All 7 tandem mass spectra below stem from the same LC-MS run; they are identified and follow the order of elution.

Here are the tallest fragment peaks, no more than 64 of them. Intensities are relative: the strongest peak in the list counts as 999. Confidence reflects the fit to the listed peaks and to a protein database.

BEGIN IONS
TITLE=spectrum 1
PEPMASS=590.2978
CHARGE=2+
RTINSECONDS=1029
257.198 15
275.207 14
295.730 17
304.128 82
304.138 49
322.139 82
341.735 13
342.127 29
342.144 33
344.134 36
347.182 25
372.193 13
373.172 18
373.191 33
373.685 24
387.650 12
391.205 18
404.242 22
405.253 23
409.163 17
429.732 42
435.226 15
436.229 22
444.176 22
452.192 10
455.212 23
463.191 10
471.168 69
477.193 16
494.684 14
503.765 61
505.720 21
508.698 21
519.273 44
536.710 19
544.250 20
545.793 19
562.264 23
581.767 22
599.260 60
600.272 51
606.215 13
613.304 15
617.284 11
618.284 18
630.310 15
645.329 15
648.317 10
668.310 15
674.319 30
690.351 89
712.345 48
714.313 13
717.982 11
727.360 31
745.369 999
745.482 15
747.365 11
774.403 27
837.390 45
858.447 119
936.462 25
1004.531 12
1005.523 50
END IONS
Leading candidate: SSFLPEDEKK (0.99)
Molecular formula: C52H82N12O19; Calculated mass: 1178.5819 Da; Explained intensity: 60%; Taxon: Bos taurus
What each peak is:
275.207 y2+
519.273 y4+
648.317 y5+
745.369 y6+
373.191 y6++
858.447 y7+
429.732 y7++
1005.523 y8+
322.139 b3+
435.226 b4+
257.198 y2-H2O+
630.310 y5-H2O+
727.360 y6-H2O+
304.128 b3-H2O+
342.127 int PED
373.172 int DEK
455.212 int LPED
471.168 int PEDE

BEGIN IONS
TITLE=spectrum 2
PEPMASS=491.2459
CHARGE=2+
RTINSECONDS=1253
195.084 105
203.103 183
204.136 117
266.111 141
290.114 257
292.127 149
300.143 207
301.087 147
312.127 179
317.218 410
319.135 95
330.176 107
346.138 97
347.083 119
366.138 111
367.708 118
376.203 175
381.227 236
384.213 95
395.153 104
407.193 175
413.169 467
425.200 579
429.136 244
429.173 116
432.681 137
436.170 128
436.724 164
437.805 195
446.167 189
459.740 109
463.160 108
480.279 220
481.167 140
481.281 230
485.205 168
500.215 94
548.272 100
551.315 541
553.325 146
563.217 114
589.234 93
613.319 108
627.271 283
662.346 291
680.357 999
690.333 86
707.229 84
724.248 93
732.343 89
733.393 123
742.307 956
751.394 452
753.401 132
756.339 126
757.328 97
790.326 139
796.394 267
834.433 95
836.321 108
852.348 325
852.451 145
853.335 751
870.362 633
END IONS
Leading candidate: ETAEAYLGK (0.99)
Molecular formula: C43H68N10O16; Calculated mass: 980.4815 Da; Explained intensity: 30%; Taxon: Bos taurus
What each peak is:
204.136 y2+
317.218 y3+
480.279 y4+
551.315 y5+
680.357 y6+
751.394 y7+
376.203 y7++
852.451 y8+
662.346 y6-H2O+
733.393 y7-H2O+
834.433 y8-H2O+
413.169 b4-H2O+
203.103 a2+

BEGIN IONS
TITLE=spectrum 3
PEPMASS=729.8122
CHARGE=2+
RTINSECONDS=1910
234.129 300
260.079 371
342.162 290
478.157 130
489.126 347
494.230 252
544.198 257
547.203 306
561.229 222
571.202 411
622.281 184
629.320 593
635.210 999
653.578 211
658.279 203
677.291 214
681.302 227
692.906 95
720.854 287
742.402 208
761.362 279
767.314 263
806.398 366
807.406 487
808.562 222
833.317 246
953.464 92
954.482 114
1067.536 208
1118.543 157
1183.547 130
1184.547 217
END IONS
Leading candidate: EM(+15.99)DNFLAQM(+15.99)EAK (0.90)
Molecular formula: C60H95N15O23S2; Calculated mass: 1457.6167 Da; Explained intensity: 38%; Taxon: Bos taurus
What each peak is:
494.230 y4+
622.281 y5+
806.398 y7+
953.464 y8+
1067.536 y9+
629.320 y6-CH4SO+
742.402 y7-CH4SO+
1118.543 y10-CH4SO+
489.126 b4-NH3+
635.210 b5-H2O+

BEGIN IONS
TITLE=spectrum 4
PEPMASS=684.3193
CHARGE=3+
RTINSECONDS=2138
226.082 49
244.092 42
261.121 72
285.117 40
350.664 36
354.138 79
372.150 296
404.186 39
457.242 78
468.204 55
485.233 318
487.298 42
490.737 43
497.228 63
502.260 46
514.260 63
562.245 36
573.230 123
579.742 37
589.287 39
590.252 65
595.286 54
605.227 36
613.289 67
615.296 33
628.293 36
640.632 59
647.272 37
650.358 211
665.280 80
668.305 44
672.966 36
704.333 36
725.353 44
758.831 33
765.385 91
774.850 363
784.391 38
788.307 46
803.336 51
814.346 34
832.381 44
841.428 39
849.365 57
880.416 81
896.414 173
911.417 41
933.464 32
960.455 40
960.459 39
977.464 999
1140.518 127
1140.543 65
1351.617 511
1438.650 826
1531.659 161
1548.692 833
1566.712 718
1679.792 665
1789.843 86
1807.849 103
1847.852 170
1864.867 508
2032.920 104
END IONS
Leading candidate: DAGQIQSPNYPDDYRPSK (0.99)
Molecular formula: C88H131N25O32; Calculated mass: 2049.9392 Da; Explained intensity: 78%; Taxon: Bos taurus
What each peak is:
487.298 y4+
650.358 y5+
765.385 y6+
880.416 y7+
977.464 y8+
1140.518 y9+
1351.617 y11+
1438.650 y12+
1566.712 y13+
1679.792 y14+
1807.849 y15+
1864.867 y16+
244.092 b3+
372.150 b4+
485.233 b5+
613.289 b6+
911.417 b9+
1548.692 y13-H2O+
774.850 y13-H2O++
1789.843 y15-H2O+
1847.852 y16-NH3+
226.082 b3-H2O+
354.138 b4-H2O+
468.204 b5-NH3+
595.286 b6-H2O+
261.121 int YP
647.272 int PDDYR

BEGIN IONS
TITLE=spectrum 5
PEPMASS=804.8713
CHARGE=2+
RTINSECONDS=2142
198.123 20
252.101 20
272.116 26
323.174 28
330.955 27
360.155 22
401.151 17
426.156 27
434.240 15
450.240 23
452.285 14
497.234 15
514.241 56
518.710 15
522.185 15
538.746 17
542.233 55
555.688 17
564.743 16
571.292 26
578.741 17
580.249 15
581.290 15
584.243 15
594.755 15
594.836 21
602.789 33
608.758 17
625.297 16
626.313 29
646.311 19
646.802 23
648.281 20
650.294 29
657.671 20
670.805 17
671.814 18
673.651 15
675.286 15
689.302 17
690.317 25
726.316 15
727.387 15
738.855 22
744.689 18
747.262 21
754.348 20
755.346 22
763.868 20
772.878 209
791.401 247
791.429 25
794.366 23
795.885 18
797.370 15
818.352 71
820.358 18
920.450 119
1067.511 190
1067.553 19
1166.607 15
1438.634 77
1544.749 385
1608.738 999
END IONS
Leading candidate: VAM(+15.99)SHFEPNEYIR (0.99)
Molecular formula: C71H105N19O22S; Calculated mass: 1607.7402 Da; Explained intensity: 63%; Taxon: Bos taurus
What each peak is:
791.401 y6+
920.450 y7+
1067.511 y8+
602.789 y9++
646.311 y10++
1438.634 y11+
755.346 y12++
542.233 b5+
689.302 b6+
818.352 b7+
434.240 y3-NH3+
754.348 b7-CH4SO+
514.241 a5+
772.878 p-CH4SO++
795.885 p-H2O++
1608.738 p+

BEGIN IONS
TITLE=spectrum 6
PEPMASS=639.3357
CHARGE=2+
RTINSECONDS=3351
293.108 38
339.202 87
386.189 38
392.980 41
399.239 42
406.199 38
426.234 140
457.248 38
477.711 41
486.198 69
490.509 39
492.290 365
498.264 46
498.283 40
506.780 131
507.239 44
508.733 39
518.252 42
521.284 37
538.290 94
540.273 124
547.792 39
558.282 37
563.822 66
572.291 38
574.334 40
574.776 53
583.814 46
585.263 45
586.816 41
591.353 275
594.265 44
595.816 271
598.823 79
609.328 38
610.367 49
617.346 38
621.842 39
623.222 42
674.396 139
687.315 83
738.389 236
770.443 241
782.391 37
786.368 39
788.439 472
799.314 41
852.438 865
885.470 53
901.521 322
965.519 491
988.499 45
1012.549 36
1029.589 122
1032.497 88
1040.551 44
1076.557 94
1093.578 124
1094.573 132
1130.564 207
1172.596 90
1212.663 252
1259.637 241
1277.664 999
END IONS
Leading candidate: SPQLNM(+15.99)VGLFR (0.99)
Molecular formula: C56H92N16O16S; Calculated mass: 1276.6598 Da; Explained intensity: 64%; Taxon: Bos taurus
What each peak is:
492.290 y4+
591.353 y5+
738.389 y6+
852.438 y7+
965.519 y8+
1093.578 y9+
595.816 y10++
426.234 b4+
540.273 b5+
687.315 b6+
786.368 b7+
574.334 y5-NH3+
674.396 y6-CH4SO+
788.439 y7-CH4SO+
901.521 y8-CH4SO+
1076.557 y9-NH3+
563.822 y10-CH4SO++
1277.664 p+
339.202 int PQL
1094.573 y9+ isotope

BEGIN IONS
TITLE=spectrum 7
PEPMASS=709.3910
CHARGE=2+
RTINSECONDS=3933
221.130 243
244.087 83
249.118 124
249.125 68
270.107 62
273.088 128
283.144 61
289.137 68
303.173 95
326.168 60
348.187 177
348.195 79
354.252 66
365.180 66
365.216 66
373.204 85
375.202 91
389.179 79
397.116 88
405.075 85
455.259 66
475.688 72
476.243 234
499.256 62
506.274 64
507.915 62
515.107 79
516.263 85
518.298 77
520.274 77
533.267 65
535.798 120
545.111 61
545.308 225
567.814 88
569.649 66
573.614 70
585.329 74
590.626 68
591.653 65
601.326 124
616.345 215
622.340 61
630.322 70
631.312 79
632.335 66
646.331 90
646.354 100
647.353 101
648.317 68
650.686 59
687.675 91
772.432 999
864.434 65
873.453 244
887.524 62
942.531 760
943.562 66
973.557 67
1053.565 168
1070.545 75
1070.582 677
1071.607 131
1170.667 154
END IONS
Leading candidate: TFVQGLGVAGDVVR (0.99)
Molecular formula: C63H104N18O19; Calculated mass: 1416.7725 Da; Explained intensity: 50%; Taxon: Bos taurus
What each peak is:
545.308 y5+
616.345 y6+
772.432 y8+
942.531 y10+
1070.582 y11+
535.798 y11++
585.329 y12++
249.125 b2+
348.195 b3+
476.243 b4+
533.267 b5+
646.354 b6+
1053.565 y11-NH3+
221.130 a2+
375.202 int FVQ

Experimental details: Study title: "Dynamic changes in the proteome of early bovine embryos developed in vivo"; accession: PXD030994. Species: Bos taurus. Sample details: strain: Holstein (donor dams); material: pooled embryos; setting: developed in vivo; time: 8-12 cell stage. The sample was digested using trypsin. Source instrument: timsTOF Pro.